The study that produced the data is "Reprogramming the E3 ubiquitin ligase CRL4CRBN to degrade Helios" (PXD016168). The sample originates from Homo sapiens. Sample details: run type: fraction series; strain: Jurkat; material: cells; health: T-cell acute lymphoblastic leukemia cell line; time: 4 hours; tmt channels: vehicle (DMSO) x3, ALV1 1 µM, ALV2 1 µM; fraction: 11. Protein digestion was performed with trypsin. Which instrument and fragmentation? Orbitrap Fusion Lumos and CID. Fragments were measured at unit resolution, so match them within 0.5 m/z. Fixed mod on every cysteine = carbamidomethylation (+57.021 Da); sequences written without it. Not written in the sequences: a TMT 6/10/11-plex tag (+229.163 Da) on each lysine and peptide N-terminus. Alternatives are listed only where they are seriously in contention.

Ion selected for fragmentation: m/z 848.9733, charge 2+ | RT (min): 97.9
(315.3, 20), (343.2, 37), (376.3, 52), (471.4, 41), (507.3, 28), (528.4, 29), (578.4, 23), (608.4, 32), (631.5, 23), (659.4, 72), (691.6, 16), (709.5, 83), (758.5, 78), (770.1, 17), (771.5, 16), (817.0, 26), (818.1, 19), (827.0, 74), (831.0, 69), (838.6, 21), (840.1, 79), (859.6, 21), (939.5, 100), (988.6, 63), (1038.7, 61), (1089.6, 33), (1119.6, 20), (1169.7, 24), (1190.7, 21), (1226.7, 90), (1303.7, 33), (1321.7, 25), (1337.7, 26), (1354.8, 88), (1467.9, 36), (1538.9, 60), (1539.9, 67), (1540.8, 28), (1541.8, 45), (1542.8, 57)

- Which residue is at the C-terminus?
  Lysine [K].

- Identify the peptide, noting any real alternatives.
  LQGMVTETTMK - almost certain

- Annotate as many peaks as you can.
  315.3 [a1] | 343.2 [b1] | 376.3 [y1] | 471.4 [b2] | 507.3 [y2] | 528.4 [b3] | 608.4 [y3] | 631.5 [a4] | 659.4 [b4] | 709.5 [y4] | 758.5 [b5] | 838.6 [y5] | 840.1 [p-H2O++] | 859.6 [b6] | 939.5 [y6] | 988.6 [b7] | 1038.7 [y7] | 1089.6 [b8] | 1169.7 [y8] | 1190.7 [b9] | 1226.7 [y9] | 1303.7 [b10-H2O] | 1321.7 [b10] | 1337.7 [y10-NH3] | 1354.8 [y10]

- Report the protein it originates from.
  Kinesin-like protein KIF23 (KIF23, Q02241), residues 614 to 624.

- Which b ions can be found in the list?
  b1, b2, b3, b4, b5, b6, b7, b8, b9 and b10.